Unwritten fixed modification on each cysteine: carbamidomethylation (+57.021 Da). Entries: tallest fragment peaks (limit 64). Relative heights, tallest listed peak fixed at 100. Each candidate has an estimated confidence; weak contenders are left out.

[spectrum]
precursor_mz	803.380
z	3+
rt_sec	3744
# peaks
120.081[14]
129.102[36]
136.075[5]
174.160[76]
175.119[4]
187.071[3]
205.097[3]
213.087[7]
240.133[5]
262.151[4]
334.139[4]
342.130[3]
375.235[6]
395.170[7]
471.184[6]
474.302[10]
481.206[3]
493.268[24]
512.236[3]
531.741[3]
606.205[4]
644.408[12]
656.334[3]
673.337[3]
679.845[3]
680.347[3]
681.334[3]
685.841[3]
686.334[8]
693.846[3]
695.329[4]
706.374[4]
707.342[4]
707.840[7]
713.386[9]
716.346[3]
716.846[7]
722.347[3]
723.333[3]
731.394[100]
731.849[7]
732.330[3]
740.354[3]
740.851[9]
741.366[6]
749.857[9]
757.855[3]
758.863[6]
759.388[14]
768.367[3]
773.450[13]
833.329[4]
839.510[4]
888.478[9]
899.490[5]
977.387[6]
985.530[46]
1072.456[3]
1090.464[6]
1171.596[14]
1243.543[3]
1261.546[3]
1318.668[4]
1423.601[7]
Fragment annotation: {"175.119": "y_1", "262.151": "y_2", "375.235": "y_3", "474.302": "y_4", "644.408": "y_6", "773.450": "y_7", "888.478": "y_8", "985.530": "y_9", "493.268": "y_9++", "1171.596": "y_11", "1318.668": "y_12", "977.387": "b_8", "1090.464": "b_9", "1423.601": "b_12", "240.133": "b_2-H2O", "1072.456": "b_9-H2O", "334.139": "int. FGE", "342.130": "int. EPD", "512.236": "int. PDEGI", "606.205": "int. PDYDD", "120.081": "Imm-F", "136.075": "Imm-Y"}
Possible peptides:
#1 EKPDYDDNLFGEPDEGIVISR	0.99
PTMs: none
Calculated monoisotopic mass: 2407.1179 Da
Share of listed intensity explained: 34%
Precursor neutral mass: 2407.118 Da
Order taken from the database: E1-N8, G11-E12, G16-I17

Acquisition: The protease used was trypsin. The instrument was Q Exactive HF.